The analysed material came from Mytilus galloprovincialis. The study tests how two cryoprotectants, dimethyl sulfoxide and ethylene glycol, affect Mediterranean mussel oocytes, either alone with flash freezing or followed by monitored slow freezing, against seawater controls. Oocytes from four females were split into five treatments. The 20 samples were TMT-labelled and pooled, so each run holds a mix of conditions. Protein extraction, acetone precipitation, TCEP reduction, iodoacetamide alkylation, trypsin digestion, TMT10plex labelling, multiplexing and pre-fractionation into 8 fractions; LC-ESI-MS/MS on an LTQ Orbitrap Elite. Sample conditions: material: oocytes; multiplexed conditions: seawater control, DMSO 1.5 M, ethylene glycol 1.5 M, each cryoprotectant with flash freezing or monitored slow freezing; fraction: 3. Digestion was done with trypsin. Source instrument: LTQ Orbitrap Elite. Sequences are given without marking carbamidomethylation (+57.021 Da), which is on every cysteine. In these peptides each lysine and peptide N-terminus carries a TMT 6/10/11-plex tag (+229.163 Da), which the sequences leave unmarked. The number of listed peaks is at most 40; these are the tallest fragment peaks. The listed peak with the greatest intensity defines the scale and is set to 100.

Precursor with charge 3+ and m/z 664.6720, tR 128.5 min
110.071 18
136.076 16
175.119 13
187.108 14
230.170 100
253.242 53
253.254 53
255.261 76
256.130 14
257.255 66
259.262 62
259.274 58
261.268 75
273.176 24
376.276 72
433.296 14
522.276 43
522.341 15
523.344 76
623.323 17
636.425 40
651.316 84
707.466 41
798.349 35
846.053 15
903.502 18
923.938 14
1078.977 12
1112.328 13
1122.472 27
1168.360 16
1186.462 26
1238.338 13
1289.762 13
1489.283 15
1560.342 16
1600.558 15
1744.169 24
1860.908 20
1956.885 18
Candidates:
1. EYEM[Oxidation]ESDGVALFK (99%)
Mods: oxidation on M4; Mass error: -1.1 ppm; Matched intensity: 43%; Cleavages seen: 8 of 12; Order taken from the database: E1-Y2, E5-G8
Assigned peaks: 230.170 [intact tag], 651.316 [b3], 523.344 [y2], 376.276 [y1], 522.276 [b2], 707.466 [y4], 636.425 [y3], 798.349 [b4], 1122.472 [b8-CH4SO], 1186.462 [b8], 623.323 [a3], 136.076 [Imm-Y]